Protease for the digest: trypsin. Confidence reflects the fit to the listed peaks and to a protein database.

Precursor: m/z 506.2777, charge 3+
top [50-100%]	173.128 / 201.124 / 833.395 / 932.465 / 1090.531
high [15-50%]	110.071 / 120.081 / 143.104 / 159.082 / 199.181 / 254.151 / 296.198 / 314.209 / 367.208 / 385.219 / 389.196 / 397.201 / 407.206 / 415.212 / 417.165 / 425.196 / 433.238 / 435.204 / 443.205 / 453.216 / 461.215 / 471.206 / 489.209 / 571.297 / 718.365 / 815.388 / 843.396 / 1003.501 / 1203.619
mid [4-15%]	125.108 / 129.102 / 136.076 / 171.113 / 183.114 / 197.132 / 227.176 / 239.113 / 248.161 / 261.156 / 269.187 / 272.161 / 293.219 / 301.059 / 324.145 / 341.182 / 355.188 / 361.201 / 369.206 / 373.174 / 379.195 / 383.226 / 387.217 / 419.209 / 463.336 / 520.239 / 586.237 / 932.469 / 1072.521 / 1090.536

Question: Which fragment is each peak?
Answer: 110.071 -> imm H, 120.081 -> imm F, 129.102 -> y1-H2O, 171.113 -> int. AV, 173.128 -> a2, 183.114 -> b2-H2O, 199.181 -> int. LL-CO, 201.124 -> b2, 227.176 -> int. LL, 239.113 -> int. HT, 248.161 -> y2, 254.151 -> int. LSA-H2O, 272.161 -> int. LSA, 296.198 -> b3-H2O, 314.209 -> b3, 324.145 -> int. WH, 367.208 -> y3-H2O, 373.174 -> int. SAVD, 385.219 -> y3, 425.196 -> int. WHT, 571.297 -> y4, 586.237 -> int. DFWH, 718.365 -> y5, 815.388 -> y6-H2O, 833.395 -> y6, 932.465 -> y7, 1003.501 -> y8, 1072.521 -> y9-H2O, 1090.531 -> y9, 1203.619 -> y10

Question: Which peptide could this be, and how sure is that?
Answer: {"ISLLSAVDFWHTK": 0.99}

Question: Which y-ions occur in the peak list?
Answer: y2, y3, y4, y5, y6, y7, y8, y9 and y10.

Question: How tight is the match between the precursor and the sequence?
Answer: The theoretical value, m/z 506.2768, yields a relative error of +1.8 ppm.

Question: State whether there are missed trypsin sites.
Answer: No, none.

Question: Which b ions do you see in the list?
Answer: b2 and b3.